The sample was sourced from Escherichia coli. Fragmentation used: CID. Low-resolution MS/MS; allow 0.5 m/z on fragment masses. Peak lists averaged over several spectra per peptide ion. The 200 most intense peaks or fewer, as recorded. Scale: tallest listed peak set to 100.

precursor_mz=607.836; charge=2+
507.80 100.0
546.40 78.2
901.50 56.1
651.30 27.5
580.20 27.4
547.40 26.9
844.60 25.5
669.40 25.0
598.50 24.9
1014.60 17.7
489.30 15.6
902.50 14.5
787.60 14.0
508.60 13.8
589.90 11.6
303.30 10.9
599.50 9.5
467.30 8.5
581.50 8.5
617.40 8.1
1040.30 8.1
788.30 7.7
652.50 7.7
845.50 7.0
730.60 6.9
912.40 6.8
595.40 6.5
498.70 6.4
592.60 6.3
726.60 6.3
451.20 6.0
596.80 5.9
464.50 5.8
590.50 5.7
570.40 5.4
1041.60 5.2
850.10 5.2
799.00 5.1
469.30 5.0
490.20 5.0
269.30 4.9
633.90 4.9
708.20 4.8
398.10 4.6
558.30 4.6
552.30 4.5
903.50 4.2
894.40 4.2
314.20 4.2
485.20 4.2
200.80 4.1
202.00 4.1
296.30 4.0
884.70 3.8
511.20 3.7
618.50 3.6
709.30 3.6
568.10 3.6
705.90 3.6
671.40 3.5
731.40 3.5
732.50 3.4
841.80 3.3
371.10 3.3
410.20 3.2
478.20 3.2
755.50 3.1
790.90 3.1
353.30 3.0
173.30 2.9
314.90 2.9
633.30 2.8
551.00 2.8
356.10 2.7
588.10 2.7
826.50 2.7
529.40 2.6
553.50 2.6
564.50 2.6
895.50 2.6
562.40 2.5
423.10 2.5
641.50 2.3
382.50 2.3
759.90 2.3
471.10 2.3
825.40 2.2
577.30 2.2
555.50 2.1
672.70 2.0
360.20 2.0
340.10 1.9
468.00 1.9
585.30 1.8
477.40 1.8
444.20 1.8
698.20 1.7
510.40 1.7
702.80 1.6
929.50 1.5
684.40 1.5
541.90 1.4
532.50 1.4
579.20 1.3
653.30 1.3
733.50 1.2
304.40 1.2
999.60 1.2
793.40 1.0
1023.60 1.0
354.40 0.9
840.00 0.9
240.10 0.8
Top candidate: SILGGGLAGWQR [high]
Calculated monoisotopic mass: 1213.6568 Da
Backbone bonds with an ion: 9 of 11
Residues whose order the peaks leave open: S1-I2, Q11-R12
Assignments: y2 +QR = 303.30, y3 +W = 489.30, y4 +G = 546.40, y5 +A = 617.40, y6 +L = 730.60, y7 +G = 787.60, y8 +G = 844.60, y9 +G = 901.50, y10 +L = 1014.60, y10^2 = 507.80, b3 +SIL = 314.20, b7 = 598.50, b8 +A = 669.40, b9 +G = 726.60, b3-18 = 296.30, b4-18 = 353.30, b6-18 = 467.30, b8-18 = 651.30, a2 = 173.30, b4-18 isotope = 354.40, y3 isotope = 490.20, y4 isotope = 547.40, b7 isotope = 599.50, y5 isotope = 618.50, y6 isotope = 731.40, y8 isotope = 845.50, y9 isotope = 902.50